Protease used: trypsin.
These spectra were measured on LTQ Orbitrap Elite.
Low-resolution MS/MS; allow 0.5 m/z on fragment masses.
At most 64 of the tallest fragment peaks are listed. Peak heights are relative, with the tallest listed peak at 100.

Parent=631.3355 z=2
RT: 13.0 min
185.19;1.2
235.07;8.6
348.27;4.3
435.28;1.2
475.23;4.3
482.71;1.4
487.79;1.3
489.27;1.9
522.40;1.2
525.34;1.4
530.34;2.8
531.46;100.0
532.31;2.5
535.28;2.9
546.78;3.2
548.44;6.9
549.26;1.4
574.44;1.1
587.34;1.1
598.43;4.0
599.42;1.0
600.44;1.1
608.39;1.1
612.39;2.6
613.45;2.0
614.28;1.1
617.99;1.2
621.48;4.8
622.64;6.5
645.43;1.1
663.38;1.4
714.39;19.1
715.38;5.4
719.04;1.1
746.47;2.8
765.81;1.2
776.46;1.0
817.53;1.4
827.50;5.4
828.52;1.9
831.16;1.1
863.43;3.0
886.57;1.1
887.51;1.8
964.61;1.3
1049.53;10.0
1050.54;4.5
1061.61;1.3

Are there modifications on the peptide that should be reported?
No reportable modification.

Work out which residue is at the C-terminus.
Arginine (R).

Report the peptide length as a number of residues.
It contains 11 residues.

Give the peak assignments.
714.39 -> y6, 827.50 -> y7, 531.46 -> y9++, 548.44 -> b5, 645.43 -> b6, 887.51 -> b8, 530.34 -> b5-H2O, 549.26 -> b5 M+1, 715.38 -> y6 M+1, 828.52 -> y7 M+1

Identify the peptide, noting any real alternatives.
SIPHLPQNAER
Estimated probability: 99%
Next best: nothing close

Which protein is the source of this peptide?
LysM domain-containing protein (Tb05.45E22.300, Q57Z45), residues 695 to 705.

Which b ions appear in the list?
b5, b6 and b8.

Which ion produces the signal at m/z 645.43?
The peak at m/z 645.43 comes from b6, that is, the first 6 residues (SIPHLP), charge 1+.

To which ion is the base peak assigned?
m/z 531.46: y9++, the last 9 residues (PHLPQNAER), charge 2+.